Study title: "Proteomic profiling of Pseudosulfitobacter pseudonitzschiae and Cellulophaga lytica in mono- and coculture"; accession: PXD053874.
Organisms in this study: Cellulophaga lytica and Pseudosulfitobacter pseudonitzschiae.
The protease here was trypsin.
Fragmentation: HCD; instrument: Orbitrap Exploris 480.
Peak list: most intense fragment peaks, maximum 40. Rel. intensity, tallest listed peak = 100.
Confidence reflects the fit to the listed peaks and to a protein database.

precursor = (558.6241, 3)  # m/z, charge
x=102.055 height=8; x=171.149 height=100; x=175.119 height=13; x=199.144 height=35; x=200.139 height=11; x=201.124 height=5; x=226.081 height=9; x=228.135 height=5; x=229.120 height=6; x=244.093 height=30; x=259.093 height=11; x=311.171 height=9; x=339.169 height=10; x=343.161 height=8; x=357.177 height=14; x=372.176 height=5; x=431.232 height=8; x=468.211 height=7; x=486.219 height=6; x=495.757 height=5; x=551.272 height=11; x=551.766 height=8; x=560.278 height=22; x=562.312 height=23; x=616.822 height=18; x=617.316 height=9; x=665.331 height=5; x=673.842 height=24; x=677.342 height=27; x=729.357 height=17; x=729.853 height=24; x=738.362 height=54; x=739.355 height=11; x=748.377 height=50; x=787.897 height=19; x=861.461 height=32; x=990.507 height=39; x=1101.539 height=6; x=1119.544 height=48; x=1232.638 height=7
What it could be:
* VVENIEELADQMKR (99%)
Molecular formula: C70H120N20O25S
Calculated monoisotopic mass: 1672.8454 Da
Mass error: +3.0 ppm
Bonds covered: 11 of 13
Protein match: Pyruvate carboxylase (Celly_2420, F0RHH1)
Residues: 169-182
Taxon: Cellulophaga lytica
Neutral mass: 1672.850 Da
Order taken from the database: Q11-K13
Explained peaks:
immonium E: 102.055
a2: 171.149
y1: 175.119
b2: 199.144
NI-CO internal: 200.139
VE-CO internal: 201.124
EN-H2O internal: 226.081
NI internal: 228.135
VE internal: 229.120
EN internal: 244.093
EE internal: 259.093
ENI-H2O internal: 339.169
VEN internal: 343.161
ENI internal: 357.177
IEE internal: 372.176
y7++: 431.232
ENIE internal: 486.219
y8++: 495.757
y9-H2O++: 551.272
y9-NH3++: 551.766
y9++: 560.278
y4: 562.312
y10++: 616.822
y11-NH3++: 665.331
y11++: 673.842
y5: 677.342
y12-H2O++: 729.357
y12-NH3++: 729.853
y12++: 738.362
y6: 748.377
y13++: 787.897
y7: 861.461
y8: 990.507
y9-H2O: 1101.539
y9: 1119.544
y10: 1232.638